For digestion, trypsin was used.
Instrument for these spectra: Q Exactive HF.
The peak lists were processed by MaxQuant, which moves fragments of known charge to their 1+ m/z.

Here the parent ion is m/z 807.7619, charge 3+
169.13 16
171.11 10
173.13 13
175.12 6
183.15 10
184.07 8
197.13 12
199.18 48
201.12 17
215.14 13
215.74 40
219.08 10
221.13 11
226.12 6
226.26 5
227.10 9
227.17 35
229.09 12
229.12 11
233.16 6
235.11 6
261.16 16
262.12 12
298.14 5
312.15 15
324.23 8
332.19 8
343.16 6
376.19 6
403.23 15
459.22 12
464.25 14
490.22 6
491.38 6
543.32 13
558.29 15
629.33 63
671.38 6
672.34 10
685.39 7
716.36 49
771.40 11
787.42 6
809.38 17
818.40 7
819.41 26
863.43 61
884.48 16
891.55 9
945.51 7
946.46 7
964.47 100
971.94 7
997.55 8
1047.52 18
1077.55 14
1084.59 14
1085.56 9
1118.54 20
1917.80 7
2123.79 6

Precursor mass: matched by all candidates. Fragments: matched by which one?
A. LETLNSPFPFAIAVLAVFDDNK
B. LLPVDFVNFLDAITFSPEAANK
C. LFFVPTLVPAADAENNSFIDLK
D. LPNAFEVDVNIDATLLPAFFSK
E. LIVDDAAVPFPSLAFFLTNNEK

The answer is B.

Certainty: very strong, 99%
Ions assigned:
* 169.13 = internal PV-CO
* 197.13 = internal PV
* 199.18 = a2
* 201.12 = internal LD-CO
* 215.14 = internal IT
* 227.10 = internal PE
* 227.17 = b2
* 229.12 = internal LD
* 235.11 = internal FS
* 261.16 = y2
* 262.12 = internal NF
* 298.14 = internal PEA
* 312.15 = internal PVD
* 324.23 = b3
* 332.19 = y3
* 376.19 = internal FLD
* 403.23 = y4
* 459.22 = internal PVDF
* 558.29 = internal PVDFV
* 629.33 = y6
* 672.34 = internal PVDFVN
* 685.39 = b6
* 716.36 = y7
* 819.41 = y15 2+
* 863.43 = y8
* 946.46 = y9-H2O
* 964.47 = y9
* 1077.55 = y10